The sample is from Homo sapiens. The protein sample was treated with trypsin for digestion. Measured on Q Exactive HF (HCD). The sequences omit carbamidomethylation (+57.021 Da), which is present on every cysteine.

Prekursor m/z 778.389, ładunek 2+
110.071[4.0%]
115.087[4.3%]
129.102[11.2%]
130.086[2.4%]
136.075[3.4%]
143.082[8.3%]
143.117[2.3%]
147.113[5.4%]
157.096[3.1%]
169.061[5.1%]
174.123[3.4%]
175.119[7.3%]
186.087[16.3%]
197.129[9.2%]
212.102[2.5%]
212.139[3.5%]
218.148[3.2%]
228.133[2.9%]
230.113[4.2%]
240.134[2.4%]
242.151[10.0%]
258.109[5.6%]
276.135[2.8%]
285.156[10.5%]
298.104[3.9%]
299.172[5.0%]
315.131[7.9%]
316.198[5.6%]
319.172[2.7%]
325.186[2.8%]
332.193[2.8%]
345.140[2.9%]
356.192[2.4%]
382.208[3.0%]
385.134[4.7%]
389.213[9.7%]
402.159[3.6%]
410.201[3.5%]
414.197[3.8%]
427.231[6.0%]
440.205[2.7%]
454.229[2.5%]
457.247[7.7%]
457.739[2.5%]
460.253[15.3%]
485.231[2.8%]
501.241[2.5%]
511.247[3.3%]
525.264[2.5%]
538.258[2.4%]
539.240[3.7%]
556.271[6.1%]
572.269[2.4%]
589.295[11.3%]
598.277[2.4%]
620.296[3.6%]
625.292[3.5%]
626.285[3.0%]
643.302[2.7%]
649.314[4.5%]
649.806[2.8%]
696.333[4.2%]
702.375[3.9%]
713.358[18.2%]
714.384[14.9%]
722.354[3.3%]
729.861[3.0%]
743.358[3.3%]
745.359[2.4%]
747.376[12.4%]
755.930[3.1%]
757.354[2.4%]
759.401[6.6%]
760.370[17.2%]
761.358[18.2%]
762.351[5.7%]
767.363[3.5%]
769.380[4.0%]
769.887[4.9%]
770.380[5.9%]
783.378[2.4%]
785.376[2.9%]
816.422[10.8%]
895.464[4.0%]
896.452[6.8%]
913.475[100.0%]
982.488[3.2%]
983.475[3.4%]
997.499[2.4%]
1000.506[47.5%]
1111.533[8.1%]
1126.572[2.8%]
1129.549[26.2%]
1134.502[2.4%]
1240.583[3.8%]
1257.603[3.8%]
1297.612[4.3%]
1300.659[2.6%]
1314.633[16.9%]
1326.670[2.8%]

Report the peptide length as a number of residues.
It has 17 residues.

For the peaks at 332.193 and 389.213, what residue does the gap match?
Gap 57.020: glycine (G), residue mass 57.021.

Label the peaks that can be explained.
m/z 147.113: y1
m/z 218.148: y2
m/z 332.193: y3
m/z 389.213: y4
m/z 460.253: y5
m/z 589.295: y6
m/z 702.375: y7
m/z 759.401: y8
m/z 816.422: y9
m/z 913.475: y10
m/z 1000.506: y11
m/z 1129.549: y12
m/z 1257.603: y13
m/z 1314.633: y14
m/z 143.082: b2
m/z 242.151: b3
m/z 299.172: b4
m/z 427.231: b5
m/z 556.271: b6
m/z 643.302: b7
m/z 129.102: y1-H2O
m/z 130.086: y1-NH3
m/z 572.269: y6-NH3
m/z 895.464: y10-H2O
m/z 896.452: y10-NH3
m/z 982.488: y11-H2O
m/z 983.475: y11-NH3
m/z 1111.533: y12-H2O
m/z 1240.583: y13-NH3
m/z 620.296: y13-H2O++
m/z 1297.612: y14-NH3
m/z 410.201: b5-NH3
m/z 538.258: b6-H2O
m/z 539.240: b6-NH3
m/z 625.292: b7-H2O
m/z 626.285: b7-NH3
m/z 722.354: b8-H2O
m/z 115.087: a2
m/z 769.380: precursor-H2O++
m/z 157.096: internal VG
m/z 186.087: internal GQ
m/z 212.102: internal PGG
m/z 228.133: internal AVG
m/z 230.113: internal QE-CO
m/z 258.109: internal QE
m/z 285.156: internal VGQ
m/z 315.131: internal GQE
m/z 325.186: internal PGGL
m/z 345.140: internal QES
m/z 356.192: internal AVGQ
m/z 402.159: internal GQES
m/z 414.197: internal VGQE
m/z 454.229: internal PGGLE
m/z 525.264: internal PGGLEA
m/z 769.887: precursor-H2O++ M+1

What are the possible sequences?
AAVGQESPGGLEAGNAK (prob. 99%)